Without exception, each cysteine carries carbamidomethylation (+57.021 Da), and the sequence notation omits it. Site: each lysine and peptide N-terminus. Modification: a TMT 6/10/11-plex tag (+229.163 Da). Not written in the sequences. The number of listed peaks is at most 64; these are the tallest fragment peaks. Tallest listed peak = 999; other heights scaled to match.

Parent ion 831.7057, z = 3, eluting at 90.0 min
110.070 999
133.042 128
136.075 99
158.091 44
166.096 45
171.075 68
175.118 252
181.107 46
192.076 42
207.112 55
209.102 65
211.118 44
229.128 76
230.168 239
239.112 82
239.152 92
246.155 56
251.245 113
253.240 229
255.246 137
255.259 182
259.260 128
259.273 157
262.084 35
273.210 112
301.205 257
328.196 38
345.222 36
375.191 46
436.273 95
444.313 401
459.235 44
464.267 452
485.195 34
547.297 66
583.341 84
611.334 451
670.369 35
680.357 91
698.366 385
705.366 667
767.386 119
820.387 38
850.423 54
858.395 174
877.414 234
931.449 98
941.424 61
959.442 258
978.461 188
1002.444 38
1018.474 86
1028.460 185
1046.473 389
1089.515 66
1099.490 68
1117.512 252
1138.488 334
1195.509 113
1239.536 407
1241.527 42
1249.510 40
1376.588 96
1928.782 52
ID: AYFSCTSAHTCTGDGTAMVAR (prob. 99%)
Mods: only the fixed ones; Calculated mass: 2492.1086 Da; Precursor mass error: -5.3 ppm; Share of listed intensity explained: 79%; Backbone bonds with an ion: 18 of 20; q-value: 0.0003; Organism: Mytilus galloprovincialis; Order not fixed by the main ion series: G15-T16, A17-M18
Fragment ions: 175.118 [y(1)] | 246.155 [y(2)] | 345.222 [y(3)] | 547.297 [y(5)] | 705.366 [y(7)] | 820.387 [y(8)] | 877.414 [y(9)] | 978.461 [y(10)] | 1138.488 [y(11)] | 1239.536 [y(12)] | 1376.588 [y(13)] | 301.205 [b(1)] | 464.267 [b(2)] | 611.334 [b(3)] | 698.366 [b(4)] | 858.395 [b(5)] | 959.442 [b(6)] | 1046.473 [b(7)] | 1117.512 [b(8)] | 158.091 [y(1)-NH3] | 229.128 [y(2)-NH3] | 328.196 [y(3)-NH3] | 459.235 [y(4)-NH3] | 680.357 [b(4)-H2O] | 941.424 [b(6)-H2O] | 1028.460 [b(7)-H2O] | 1099.490 [b(8)-H2O] | 1928.782 [b(16)-H2O] | 273.210 [a(1)] | 436.273 [a(2)] | 583.341 [a(3)] | 670.369 [a(4)] | 931.449 [a(6)] | 1018.474 [a(7)] | 1089.515 [a(8)] | 181.107 [internal-AH-CO] | 209.102 [internal-AH] | 211.118 [internal-HT-CO] | 239.112 [internal-HT] | 262.084 [internal-CT] | 110.070 [imm H] | 133.042 [imm C(cam)] | 136.075 [imm Y] | 230.168 [whole tag]

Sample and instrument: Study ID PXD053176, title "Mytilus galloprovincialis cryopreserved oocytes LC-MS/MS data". The sample was sourced from Mytilus galloprovincialis. Sample details: material: oocytes; multiplexed conditions: seawater control, DMSO 1.5 M, ethylene glycol 1.5 M, each cryoprotectant with flash freezing or monitored slow freezing; fraction: 7. Cleavage enzyme: trypsin. The data come from LTQ Orbitrap Elite.